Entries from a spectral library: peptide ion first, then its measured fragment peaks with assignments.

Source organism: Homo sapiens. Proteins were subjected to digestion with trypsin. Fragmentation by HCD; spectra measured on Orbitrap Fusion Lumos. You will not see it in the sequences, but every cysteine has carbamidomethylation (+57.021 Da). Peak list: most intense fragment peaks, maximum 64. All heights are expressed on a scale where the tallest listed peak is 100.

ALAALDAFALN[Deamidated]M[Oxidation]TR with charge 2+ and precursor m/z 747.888
127.087 = 6
129.103 = 7
133.061 = 7
136.076 = 14
143.082 = 6
155.082 = 13
157.134 = 24 a2
169.098 = 6
171.077 = 12
171.114 = 6
173.129 = 7
175.120 = 20 y1
178.054 = 9
185.129 = 29 b2
201.124 = 12
209.104 = 13
210.026 = 13
211.145 = 9
212.104 = 7
217.135 = 6
226.120 = 6
228.136 = 7
245.130 = 7
254.151 = 7
256.167 = 41 b3
277.157 = 12
279.135 = 100
283.143 = 7
284.161 = 8
299.210 = 8 a4
311.174 = 7
313.188 = 6
318.147 = 7
327.205 = 21 b4
371.194 = 7 int AALD
387.099 = 6
423.203 = 6 y3
431.232 = 7
432.227 = 8
474.237 = 6 y4-CH4SO
538.235 = 9 y4
602.329 = 9
609.373 = 7
637.368 = 12
651.316 = 13 y5
658.355 = 12 y6-CH4SO
720.382 = 39
722.354 = 21 y6
729.378 = 6
730.357 = 10
805.426 = 14 y7-CH4SO
869.424 = 23 y7
876.462 = 17 y8-CH4SO
940.460 = 17 y8
952.468 = 9
991.490 = 29 y9-CH4SO
1055.490 = 35 y9
1104.570 = 15 y10-CH4SO
1135.481 = 9
1168.568 = 16 y10
1175.607 = 7 y11-CH4SO
1239.616 = 9 y11
1246.642 = 9 y12-CH4SO
1310.651 = 7 y12
Reliability: secure, 98%

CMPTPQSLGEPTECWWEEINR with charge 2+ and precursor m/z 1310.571
171.077 = 5
171.113 = 12 int LG
175.119 = 14 y1
181.098 = 7 int PT-H2O
198.124 = 6 int PQ-CO
199.054 = 4
199.108 = 10 int PT
207.113 = 5
209.093 = 4
216.081 = 42
226.119 = 37 int PQ
235.109 = 4
264.084 = 23 a2
268.131 = 4
272.137 = 5 y2-NH3
285.158 = 4
289.163 = 8 y2
292.079 = 17 b2
295.141 = 14 int PQS-H2O
313.152 = 23 int PQS
313.188 = 4
389.132 = 6 b3
398.241 = 4
402.248 = 14 y3
408.225 = 9
424.220 = 5 int PTPQ
426.237 = 6 int PQSL
488.184 = 5 int PTEC
490.182 = 4 b4
493.241 = 5
531.291 = 17 y4
532.242 = 4
584.303 = 4
590.296 = 4
594.291 = 5
595.283 = 4
612.300 = 10 int PQSLGE
660.334 = 14 y5
674.264 = 4 int PTECW
810.396 = 4
846.412 = 15 y6
860.335 = 4
952.470 = 23
989.400 = 4
1032.495 = 11 y7
1066.481 = 4
1118.435 = 5
1138.574 = 3
1192.526 = 19 y8
1227.560 = 9
1293.601 = 3
1305.622 = 6
1321.569 = 7 y9
1422.622 = 6 y10
1501.652 = 6 y11-H2O
1502.645 = 7 y11-NH3
1503.645 = 8 y11-NH3 13C
1519.668 = 100 y11
1648.710 = 10 y12
1687.728 = 4 y13-H2O
1688.724 = 5 y13-H2O 13C
1705.730 = 52 y13
1818.817 = 17 y14
1905.851 = 25 y15
Reliability: secure, 99%

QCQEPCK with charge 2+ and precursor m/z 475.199
101.071 = 3 a1
104.053 = 6
115.087 = 2
127.087 = 2
129.066 = 8
129.103 = 12 y1-H2O
130.087 = 7 y1-NH3
133.043 = 1 imm. C(cam)
141.066 = 3
147.113 = 25 y1
153.103 = 4
155.082 = 1
158.093 = 2
159.077 = 7
169.134 = 20
175.120 = 8
181.062 = 2
187.072 = 6
197.129 = 27
200.140 = 2
201.107 = 10
228.136 = 2
229.102 = 11
243.093 = 2
244.077 = 5
246.183 = 2
247.112 = 4
248.162 = 2
258.092 = 5
260.144 = 2
271.088 = 3 b2-H2O
272.072 = 5 b2-NH3
278.155 = 19
289.098 = 2 b2
289.136 = 2 y2-H2O
307.145 = 8 y2
309.121 = 4
310.161 = 3
311.164 = 4
328.171 = 4
329.174 = 5
346.181 = 2
346.229 = 2
347.180 = 6
357.199 = 3
358.201 = 5
375.209 = 61
376.212 = 100
386.204 = 3
399.148 = 3 b3-H2O
400.133 = 2 b3-NH3
404.199 = 20 y3
456.270 = 4
457.269 = 19
466.195 = 6 prec-H2O++
515.231 = 5 y4-H2O
528.191 = 7 b4-H2O
533.243 = 1 y4
604.273 = 2
643.290 = 2 y5-H2O
644.277 = 5 y5-NH3
661.296 = 7 y5
762.344 = 4
821.331 = 1 y6
Reliability: secure, 99%

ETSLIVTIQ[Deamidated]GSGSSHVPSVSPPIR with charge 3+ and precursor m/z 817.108
171.078 = 5
173.130 = 5 int SL-CO
175.120 = 7 y1
185.093 = 4 int PS
187.145 = 4
195.078 = 4
201.125 = 7 int SL
213.088 = 5 b2-H2O
231.100 = 3 b2
242.152 = 5
264.100 = 5
270.183 = 3
282.111 = 6
284.163 = 5 int VPS
296.199 = 5 int SLI-H2O
299.173 = 7
300.121 = 18 b3-H2O
314.209 = 6 int SLI
318.132 = 8 b3
367.200 = 4
384.264 = 3
385.211 = 9
385.265 = 3
395.195 = 6
403.221 = 5 a4
413.206 = 19 b4-H2O
431.216 = 9 b4
465.285 = 5 y4-NH3
482.311 = 13 y4
526.289 = 6 b5-H2O
544.299 = 4 b5
569.343 = 10 y5
612.280 = 5
642.252 = 4
732.386 = 8 y15++
741.324 = 5
787.904 = 8 y16-H2O++
796.910 = 10 y16++
799.384 = 3
835.467 = 3 y8-NH3
852.496 = 100 y8
853.952 = 7
855.406 = 3
856.394 = 4
903.476 = 6
903.976 = 13 y18++
927.458 = 4
937.443 = 4
951.563 = 16 y9
953.015 = 4
953.516 = 15 y19++
954.494 = 9
955.454 = 11
992.515 = 3
1010.054 = 4 y20++
1053.526 = 4
1054.524 = 7
1088.619 = 8 y10
1175.644 = 5 y11
1319.704 = 5 y13
1406.726 = 5 y14
1463.756 = 7 y15
1591.818 = 3
1592.806 = 10 y16
Reliability: secure, 99%

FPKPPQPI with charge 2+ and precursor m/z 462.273
101.071 = 3 imm. Q
110.072 = 3
115.087 = 3
120.081 = 43 imm. F
129.103 = 7
132.103 = 2 y1
136.076 = 5
160.043 = 3
171.077 = 3
175.120 = 5
177.103 = 3
178.054 = 26
183.150 = 6
210.026 = 25
212.140 = 6
215.140 = 3
216.982 = 3
217.135 = 8 a2
226.120 = 6 int PQ
226.156 = 13 int PK
229.156 = 100 y2
234.009 = 7
235.073 = 3
245.130 = 5 b2
245.166 = 3
270.172 = 3
292.132 = 3
292.683 = 4
295.178 = 3
305.163 = 3
309.194 = 3
323.173 = 27 int PPQ
334.202 = 2
339.685 = 2 b6-NH3++
348.199 = 2 b6++
373.225 = 7 b3
380.226 = 6 y7-NH3++
388.739 = 12 y7++
406.246 = 7
434.239 = 4
442.246 = 3
451.268 = 7 int KPPQ
470.241 = 3
470.278 = 3 b4
479.263 = 6
484.258 = 6
548.321 = 12 int PKPPQ
551.320 = 28 y5
565.319 = 3
567.329 = 3 b5
581.311 = 4
584.356 = 6
598.336 = 3
626.331 = 3
651.398 = 2
662.380 = 3
677.377 = 5 b6-H2O
678.372 = 4
679.413 = 8 y6
680.346 = 5
695.388 = 26 b6
738.462 = 3
776.467 = 9 y7
809.388 = 5
Reliability: secure, 99%

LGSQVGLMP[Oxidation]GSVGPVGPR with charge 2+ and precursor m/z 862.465
143.082 = 9 int P[Oxidation]G-CO
143.119 = 7 a2
145.098 = 6
155.082 = 9 int GP
169.135 = 6 int PV-CO
171.077 = 26 int P[Oxidation]G
171.114 = 8 b2
175.120 = 14 y1
188.104 = 7 int SQ-CO
197.130 = 8 int PV
216.099 = 8 int SQ
226.120 = 7
232.142 = 5
240.136 = 4 b3-H2O
242.115 = 4
242.151 = 6
255.147 = 4 y2-NH3
256.167 = 4
257.163 = 5
258.111 = 4 int P[Oxidation]GS
268.131 = 5
273.122 = 5 int GSQ
275.173 = 6
284.162 = 6
285.159 = 5 int QVG
310.214 = 4
312.169 = 7 y3-NH3
329.194 = 5 y3
341.184 = 3 int SVGP
353.221 = 4 int VGPV
354.180 = 4
368.195 = 7 b4-H2O
372.189 = 4 int GSQV
381.216 = 4
386.206 = 7 b4
425.223 = 4
439.276 = 4
440.253 = 5
467.262 = 4 b5-H2O
485.274 = 3 b5
497.279 = 4
531.257 = 4
535.261 = 4
554.305 = 4
565.313 = 5 y6-NH3
582.337 = 9 y6
666.366 = 3
677.363 = 6
727.359 = 13
768.428 = 4 y8
780.401 = 4
798.409 = 6
825.459 = 5 y9
834.456 = 5
845.425 = 4
855.418 = 5
910.473 = 7
921.482 = 6 y10-NH3
938.509 = 100 y10
1052.529 = 3 y11-NH3
1069.549 = 44 y11
1182.631 = 14 y12
1239.656 = 69 y13
1338.721 = 20 y14
Reliability: secure, 99%